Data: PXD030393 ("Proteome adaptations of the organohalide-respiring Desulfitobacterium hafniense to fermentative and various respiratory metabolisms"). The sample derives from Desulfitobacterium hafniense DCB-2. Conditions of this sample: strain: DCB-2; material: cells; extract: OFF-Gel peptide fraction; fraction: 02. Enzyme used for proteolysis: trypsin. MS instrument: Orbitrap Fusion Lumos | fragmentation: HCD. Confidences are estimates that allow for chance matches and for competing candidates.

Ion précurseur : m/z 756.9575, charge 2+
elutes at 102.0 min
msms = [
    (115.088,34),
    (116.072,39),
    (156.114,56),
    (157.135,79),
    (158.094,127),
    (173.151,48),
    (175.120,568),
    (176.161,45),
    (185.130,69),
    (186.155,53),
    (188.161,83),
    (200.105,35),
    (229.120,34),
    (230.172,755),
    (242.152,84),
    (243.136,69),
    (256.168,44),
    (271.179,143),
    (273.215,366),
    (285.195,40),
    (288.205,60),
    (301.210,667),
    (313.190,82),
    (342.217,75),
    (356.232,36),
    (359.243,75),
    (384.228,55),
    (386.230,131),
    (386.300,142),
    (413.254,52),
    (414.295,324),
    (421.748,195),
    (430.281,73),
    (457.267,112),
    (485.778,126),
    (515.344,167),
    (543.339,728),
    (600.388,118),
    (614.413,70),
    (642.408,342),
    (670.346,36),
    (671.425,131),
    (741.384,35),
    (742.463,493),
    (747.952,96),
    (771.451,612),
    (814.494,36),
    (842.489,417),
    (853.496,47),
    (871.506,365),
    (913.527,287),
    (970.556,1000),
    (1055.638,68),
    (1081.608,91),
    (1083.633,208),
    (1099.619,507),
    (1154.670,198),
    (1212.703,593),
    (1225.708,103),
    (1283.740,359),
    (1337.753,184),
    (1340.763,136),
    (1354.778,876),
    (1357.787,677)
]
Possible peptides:
- [TMT6plex]-ALEVEAAGLAALR (99%)
Chemical formula: C64[13C]4H118N17[15N]O20 | Precursor mass error: +8.6 ppm | Backbone bonds with an ion: 12 of 12 | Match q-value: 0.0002 | Protein: GntR domain protein (Dhaf_4519, B8FWM2) | Taxon: Desulfitobacterium hafniense
Annotated peaks:
  157.135 int(LA-CO)
  158.094 y1-NH3
  175.120 y1
  185.130 int(LA)
  200.105 int(AAG)
  229.120 int(EV)
  230.172 tag ion
  242.152 int(AGL)
  243.136 int(LE)
  256.168 int(LAA)
  271.179 y2-NH3
  273.215 a1
  288.205 y2
  301.210 b1
  313.190 int(AAGL)
  342.217 y3-NH3
  359.243 y3
  386.300 a2
  413.254 y4-NH3
  414.295 b2
  430.281 y4
  515.344 a3
  543.339 b3
  600.388 y6
  614.413 a4
  642.408 b4
  671.425 y7
  742.463 y8
  747.952 p-H2O++
  771.451 b5
  814.494 a6
  842.489 b6
  853.496 y9-H2O
  871.506 y9
  913.527 b7
  970.556 b8
  1055.638 a9
  1081.608 y11-H2O
  1083.633 b9
  1099.619 y11
  1154.670 b10
  1212.703 y12
  1225.708 b11